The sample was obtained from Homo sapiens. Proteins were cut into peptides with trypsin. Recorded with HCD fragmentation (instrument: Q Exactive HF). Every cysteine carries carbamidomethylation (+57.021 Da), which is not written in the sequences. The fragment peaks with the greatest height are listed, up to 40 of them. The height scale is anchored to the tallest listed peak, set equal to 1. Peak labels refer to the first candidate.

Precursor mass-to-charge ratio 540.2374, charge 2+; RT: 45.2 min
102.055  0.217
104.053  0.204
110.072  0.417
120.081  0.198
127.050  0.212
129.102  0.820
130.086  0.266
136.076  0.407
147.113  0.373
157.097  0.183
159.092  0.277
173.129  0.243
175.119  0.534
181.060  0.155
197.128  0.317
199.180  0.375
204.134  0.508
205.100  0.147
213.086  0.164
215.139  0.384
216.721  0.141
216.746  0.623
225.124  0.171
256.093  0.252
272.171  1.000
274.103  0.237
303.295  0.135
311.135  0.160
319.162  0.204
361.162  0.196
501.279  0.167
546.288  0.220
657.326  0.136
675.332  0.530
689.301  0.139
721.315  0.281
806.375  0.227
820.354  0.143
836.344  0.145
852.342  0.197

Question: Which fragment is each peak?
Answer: 147.113 is y1 | 204.134 is y2 | 319.162 is y3 | 546.288 is y5 | 675.332 is y6 | 806.375 is y7 | 274.103 is b3 | 129.102 is y1-H2O | 130.086 is y1-NH3 | 657.326 is y6-H2O | 256.093 is b3-H2O | 102.055 is E immonium | 104.053 is M immonium

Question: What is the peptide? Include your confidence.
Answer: GDTMENLDGK
ID confidence: 99%